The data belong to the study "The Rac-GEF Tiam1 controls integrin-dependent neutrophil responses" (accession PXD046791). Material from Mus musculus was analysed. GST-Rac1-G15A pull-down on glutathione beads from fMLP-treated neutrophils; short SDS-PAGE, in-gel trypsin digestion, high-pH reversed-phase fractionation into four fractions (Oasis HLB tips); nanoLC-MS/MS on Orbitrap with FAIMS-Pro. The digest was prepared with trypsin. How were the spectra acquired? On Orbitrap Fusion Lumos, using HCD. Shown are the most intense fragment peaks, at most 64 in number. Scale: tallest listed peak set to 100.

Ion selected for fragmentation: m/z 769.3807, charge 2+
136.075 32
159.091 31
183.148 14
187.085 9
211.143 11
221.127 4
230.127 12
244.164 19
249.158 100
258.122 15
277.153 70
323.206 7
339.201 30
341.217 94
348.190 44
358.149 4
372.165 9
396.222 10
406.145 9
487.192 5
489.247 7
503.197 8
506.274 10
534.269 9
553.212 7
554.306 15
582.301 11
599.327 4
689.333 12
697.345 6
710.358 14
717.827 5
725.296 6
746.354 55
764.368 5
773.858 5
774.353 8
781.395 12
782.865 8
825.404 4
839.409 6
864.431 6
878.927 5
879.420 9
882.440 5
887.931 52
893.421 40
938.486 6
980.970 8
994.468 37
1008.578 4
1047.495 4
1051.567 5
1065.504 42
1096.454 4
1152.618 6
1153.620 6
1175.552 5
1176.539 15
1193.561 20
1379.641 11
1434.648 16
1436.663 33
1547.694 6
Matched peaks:
697.35  y5
825.40  y6 +Q
1051.57  y8 +LI
358.15  b3 +YGH
487.19  b4 +T(fo)
582.30  y9-NH3++
534.27  b9-H2O++
136.08  imm. Y
Likeliest peptide: YGHT(fo)LIQPFMFR (0.30) or something unlisted (0.70)
Observed mass: 1536.747 Da